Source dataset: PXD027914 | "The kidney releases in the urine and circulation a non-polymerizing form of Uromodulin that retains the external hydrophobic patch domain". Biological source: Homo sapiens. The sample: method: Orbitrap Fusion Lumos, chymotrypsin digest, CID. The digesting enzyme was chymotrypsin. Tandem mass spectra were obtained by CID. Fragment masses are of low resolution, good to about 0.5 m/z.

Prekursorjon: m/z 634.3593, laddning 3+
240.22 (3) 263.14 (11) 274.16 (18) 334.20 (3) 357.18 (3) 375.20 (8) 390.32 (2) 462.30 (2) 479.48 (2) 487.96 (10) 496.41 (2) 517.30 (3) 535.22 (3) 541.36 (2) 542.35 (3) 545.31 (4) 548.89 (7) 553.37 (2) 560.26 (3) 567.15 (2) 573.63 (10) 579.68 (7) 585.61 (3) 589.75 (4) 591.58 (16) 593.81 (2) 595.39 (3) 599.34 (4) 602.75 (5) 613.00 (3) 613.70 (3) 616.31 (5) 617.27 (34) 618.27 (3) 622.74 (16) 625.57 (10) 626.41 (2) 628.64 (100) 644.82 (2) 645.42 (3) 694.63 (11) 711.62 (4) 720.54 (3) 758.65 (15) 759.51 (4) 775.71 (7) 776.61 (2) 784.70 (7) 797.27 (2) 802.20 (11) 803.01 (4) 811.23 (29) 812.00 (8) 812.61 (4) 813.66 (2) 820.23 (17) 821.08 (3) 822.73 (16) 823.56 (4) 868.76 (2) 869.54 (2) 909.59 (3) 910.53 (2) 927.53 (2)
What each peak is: y2 at 263.14 | y3 at 334.20 | y4 at 462.30 | y8(2+) at 487.96 | y9(2+) at 545.31 | y15(3+) at 591.58 | b5-H2O at 595.39 | parent-H2O(3+) at 628.64 | y11(2+) at 644.82 | y12(2+) at 694.63 | b12(2+) at 720.54 | y13(2+) at 758.65 | b14-H2O(2+) at 811.23 | b7 at 812.61 | b7 isotope at 813.66 | b14(2+) at 820.23 | y14(2+) at 822.73 | b8 at 927.53
Top hit: EKKKVAQDQLRDKAPF
Posterior probability: 0.99
Molecular formula: C84H141N25O25
Monoisotopic mass: 1900.0530 Da
Error: +1.6 ppm
Bonds covered: 10 of 15
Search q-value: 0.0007
Source protein: Mannosyl-oligosaccharide 1,2-alpha-mannosidase IA (MAN1A1, P33908)
Protein positions: 153-168
Organism: Homo sapiens
Neutral mass: 1900.056 Da